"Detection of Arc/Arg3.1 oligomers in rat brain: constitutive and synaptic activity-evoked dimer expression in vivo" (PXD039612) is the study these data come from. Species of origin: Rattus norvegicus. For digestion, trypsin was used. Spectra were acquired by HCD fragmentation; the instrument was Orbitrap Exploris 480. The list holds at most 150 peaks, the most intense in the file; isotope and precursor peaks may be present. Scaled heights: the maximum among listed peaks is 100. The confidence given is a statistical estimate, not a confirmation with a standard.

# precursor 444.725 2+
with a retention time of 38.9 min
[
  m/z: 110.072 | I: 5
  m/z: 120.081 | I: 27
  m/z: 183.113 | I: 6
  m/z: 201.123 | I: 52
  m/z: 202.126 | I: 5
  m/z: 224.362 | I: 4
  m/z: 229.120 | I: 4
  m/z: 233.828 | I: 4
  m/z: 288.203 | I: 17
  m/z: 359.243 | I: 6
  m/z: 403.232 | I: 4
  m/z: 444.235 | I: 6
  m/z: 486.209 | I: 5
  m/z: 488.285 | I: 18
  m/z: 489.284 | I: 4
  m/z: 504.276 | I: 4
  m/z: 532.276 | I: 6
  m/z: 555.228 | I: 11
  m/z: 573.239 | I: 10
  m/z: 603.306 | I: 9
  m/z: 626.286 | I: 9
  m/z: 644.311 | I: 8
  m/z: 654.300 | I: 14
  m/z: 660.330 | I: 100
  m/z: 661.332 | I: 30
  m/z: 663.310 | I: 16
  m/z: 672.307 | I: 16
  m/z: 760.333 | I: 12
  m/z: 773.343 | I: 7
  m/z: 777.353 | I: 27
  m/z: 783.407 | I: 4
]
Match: DLGDELAR (almost certain, 98%)
Mods: none | Monoisotopic mass: 887.4349 Da | Organism: Rattus norvegicus
Fragment ions: 660.330 y6, 201.123 a2, 661.332 y6 M+1, 488.285 y4, 603.306 y5, 359.243 y3, 202.126 a2 M+1, 489.284 y4 M+1, 229.120 b2